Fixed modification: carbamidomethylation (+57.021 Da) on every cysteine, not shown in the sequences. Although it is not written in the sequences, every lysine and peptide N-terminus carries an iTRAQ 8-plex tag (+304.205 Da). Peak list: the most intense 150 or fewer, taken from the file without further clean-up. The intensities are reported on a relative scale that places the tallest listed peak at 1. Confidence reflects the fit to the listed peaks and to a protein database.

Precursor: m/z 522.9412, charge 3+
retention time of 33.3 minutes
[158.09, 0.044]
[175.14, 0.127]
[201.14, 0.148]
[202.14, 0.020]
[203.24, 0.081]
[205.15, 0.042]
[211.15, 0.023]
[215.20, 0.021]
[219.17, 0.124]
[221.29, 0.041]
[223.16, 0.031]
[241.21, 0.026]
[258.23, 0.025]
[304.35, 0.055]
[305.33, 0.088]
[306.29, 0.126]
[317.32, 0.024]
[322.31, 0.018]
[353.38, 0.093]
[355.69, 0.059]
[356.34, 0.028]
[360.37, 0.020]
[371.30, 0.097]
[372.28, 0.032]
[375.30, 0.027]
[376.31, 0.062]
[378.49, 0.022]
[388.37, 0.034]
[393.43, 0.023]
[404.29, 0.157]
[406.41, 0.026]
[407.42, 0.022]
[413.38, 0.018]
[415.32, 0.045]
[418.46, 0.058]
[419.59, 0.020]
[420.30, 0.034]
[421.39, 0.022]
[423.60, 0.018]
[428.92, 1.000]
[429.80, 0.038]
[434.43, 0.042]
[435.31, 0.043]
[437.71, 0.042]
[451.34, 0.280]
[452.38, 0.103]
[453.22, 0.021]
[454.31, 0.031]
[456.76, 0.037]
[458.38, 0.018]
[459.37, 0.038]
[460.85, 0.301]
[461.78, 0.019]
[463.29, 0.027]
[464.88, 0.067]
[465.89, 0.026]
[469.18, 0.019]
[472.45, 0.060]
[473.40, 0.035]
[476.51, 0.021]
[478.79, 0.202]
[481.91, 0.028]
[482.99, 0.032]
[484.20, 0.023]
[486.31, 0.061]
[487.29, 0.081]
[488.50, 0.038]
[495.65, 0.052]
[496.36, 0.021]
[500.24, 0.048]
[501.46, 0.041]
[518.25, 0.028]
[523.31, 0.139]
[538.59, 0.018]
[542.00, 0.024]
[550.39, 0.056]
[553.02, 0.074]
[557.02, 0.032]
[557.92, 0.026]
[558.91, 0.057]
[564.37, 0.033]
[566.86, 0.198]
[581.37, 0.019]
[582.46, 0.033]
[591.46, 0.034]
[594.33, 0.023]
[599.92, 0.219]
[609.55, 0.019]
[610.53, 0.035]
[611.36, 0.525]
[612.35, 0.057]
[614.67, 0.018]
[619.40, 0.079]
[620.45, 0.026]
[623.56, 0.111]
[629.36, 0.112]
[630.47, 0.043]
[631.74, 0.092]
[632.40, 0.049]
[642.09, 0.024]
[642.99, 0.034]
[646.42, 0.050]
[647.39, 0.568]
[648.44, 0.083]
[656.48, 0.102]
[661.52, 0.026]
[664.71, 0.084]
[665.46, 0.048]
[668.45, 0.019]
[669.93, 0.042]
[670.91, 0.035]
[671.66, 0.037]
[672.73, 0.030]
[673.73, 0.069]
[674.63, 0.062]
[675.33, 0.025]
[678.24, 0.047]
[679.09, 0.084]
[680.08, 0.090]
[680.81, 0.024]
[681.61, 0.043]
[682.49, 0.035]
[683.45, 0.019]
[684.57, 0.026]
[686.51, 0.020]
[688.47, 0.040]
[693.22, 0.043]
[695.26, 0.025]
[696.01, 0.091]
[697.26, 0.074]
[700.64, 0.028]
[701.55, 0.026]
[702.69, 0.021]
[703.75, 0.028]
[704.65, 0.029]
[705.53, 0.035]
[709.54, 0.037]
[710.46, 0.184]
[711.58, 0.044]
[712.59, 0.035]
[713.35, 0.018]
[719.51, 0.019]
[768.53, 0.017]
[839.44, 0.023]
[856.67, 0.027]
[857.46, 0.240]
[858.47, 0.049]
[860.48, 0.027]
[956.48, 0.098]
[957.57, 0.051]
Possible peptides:
  M[Oxidation]EEFVCK - 98%
Mods: oxidation on M1 | Calculated mass: 1565.8043 Da | Precursor mass error: -1.6 ppm | Explained intensity: 29% | Backbone bonds with an ion: 3 of 6 | Source protein: RCG30257 (Adipor2, A6IL82) | Order not fixed by the main ion series: M1-F4
Peak identities:
- y2²⁺, 306.29
- b4²⁺ or y4²⁺, 428.92
- y1, 451.34
- y1 M+1, 452.38
- b5²⁺, 478.79
- y2, 611.36
- y2 M+1, 612.35
- y3, 710.46
- y3 M+1, 711.58
- b4 or y4, 857.46
- b5, 956.48
- b5 M+1, 957.57

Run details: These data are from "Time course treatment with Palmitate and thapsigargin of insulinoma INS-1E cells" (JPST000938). Taxonomy: Rattus rattus. The sample: material: INS-1E insulinoma cells; strain: INS-1E. The proteins were cleaved with trypsin. Measured on LTQ Orbitrap Velos (CID). Expect fragment mass errors of up to 0.5 m/z.